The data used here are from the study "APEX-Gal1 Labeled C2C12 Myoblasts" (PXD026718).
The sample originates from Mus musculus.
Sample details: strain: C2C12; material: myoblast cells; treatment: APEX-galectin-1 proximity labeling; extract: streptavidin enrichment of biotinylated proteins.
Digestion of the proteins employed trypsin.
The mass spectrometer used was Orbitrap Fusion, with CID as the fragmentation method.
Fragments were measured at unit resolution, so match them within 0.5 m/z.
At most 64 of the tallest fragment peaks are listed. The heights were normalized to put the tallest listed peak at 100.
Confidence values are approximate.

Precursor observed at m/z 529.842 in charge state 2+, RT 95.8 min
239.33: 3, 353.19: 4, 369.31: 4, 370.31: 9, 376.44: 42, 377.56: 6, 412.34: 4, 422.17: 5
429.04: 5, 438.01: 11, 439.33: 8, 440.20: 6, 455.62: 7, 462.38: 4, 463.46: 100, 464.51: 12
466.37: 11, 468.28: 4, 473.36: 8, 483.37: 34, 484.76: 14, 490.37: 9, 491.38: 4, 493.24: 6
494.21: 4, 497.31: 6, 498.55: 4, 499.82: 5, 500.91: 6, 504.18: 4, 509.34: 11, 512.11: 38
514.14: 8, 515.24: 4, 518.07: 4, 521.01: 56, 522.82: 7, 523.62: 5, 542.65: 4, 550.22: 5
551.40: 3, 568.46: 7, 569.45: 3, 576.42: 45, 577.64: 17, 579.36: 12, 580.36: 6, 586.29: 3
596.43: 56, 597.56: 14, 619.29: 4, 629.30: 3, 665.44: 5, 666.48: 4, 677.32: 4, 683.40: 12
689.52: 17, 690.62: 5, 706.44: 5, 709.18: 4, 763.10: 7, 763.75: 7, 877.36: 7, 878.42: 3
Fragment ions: [(376.44, "y1"), (463.46, "y2"), (576.42, "y3"), (689.52, "y4"), (438.01, "y6^2+"), (370.31, "b4"), (483.37, "b5"), (596.43, "b6"), (683.40, "b7"), (353.19, "b4-NH3"), (466.37, "b5-NH3"), (579.36, "b6-NH3"), (665.44, "b7-H2O"), (568.46, "a6"), (521.01, "prec-H2O^2+"), (377.56, "y1 isotope"), (464.51, "y2 isotope"), (597.56, "b6 isotope"), (690.62, "y4 isotope")]
Call: ALGQLISK(tmt), 99%
PTMs: a TMT 6/10/11-plex tag on K8
Share of listed intensity explained: 61%
Bonds covered: 5 of 7
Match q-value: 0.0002
Taxon: Mus musculus
Measured neutral mass: 1057.669 Da
Order taken from the database: A1-L2, G3-Q4